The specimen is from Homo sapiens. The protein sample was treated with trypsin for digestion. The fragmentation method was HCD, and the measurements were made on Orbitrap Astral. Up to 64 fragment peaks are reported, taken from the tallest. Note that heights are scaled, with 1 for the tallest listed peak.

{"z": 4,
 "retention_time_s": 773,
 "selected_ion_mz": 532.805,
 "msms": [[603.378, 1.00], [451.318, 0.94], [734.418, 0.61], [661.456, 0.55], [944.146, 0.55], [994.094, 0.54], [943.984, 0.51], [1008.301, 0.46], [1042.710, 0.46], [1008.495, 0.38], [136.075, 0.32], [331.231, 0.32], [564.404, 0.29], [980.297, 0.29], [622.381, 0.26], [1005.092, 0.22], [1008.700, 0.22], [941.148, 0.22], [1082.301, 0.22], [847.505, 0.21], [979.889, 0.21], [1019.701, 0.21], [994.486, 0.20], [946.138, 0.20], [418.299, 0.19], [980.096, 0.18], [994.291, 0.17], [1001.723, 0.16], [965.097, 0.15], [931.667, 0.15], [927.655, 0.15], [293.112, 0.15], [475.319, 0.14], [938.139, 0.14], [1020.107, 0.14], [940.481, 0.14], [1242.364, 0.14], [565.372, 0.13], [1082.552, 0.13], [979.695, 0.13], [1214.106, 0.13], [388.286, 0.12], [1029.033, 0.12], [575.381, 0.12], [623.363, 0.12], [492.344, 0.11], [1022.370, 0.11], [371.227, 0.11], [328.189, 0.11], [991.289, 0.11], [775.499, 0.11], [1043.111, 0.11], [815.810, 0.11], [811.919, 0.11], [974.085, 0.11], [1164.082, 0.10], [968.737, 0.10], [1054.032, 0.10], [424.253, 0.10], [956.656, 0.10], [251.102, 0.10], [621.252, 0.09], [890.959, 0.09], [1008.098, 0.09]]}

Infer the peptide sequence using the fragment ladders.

Precursor m/z = 532.805, charge = 4+, neutral mass = 2127.191 Da.

Beginning at water plus a proton (19.018), read the y ions from the C-terminus:
y1 451.318: +432.300 = K(+304.21)
y2 564.404: +113.086 = L/I
y3 661.456: +97.052 = P
y4 775.499: +114.043 = N
Delta mass, final y ion to intact peptide (MH+): 1352.70 = a stretch that the mass alone does not identify

The b ladder begins at 1.007 (a proton) and is read from the N-terminus:
b1 418.299: +417.292 = L/I with the terminal +304.21
b2 475.319: +57.020 = G
b3 603.378: +128.059 = Q
b4 734.418: +131.040 = M
b5 847.505: +113.087 = L/I

b 847.505 plus y 775.499 differs from the neutral mass plus two protons by 506.20 = a stretch that the mass alone does not identify

Together the steps give [+304.2071]-LGQML<gap 506.20>NPLK[+304.2071], with each open stretch written as its mass. Read L as L or I.

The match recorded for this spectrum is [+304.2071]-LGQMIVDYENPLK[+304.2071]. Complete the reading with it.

The gap of 506.20 is VDYE, calculated 506.201.
Its calculated mass is 2127.190 Da, and the precursor gives 2127.191.

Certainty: firm, 99%
Labelled peaks:
136.075,imm Y
328.189,IVD internal
331.231,y(3)^2
418.299,b(1)
451.318,y(1)
475.319,b(2)
564.404,y(2)
575.381,a(3)
603.378,b(3)
661.456,y(3)
734.418,b(4)
775.499,y(4)
847.505,b(5)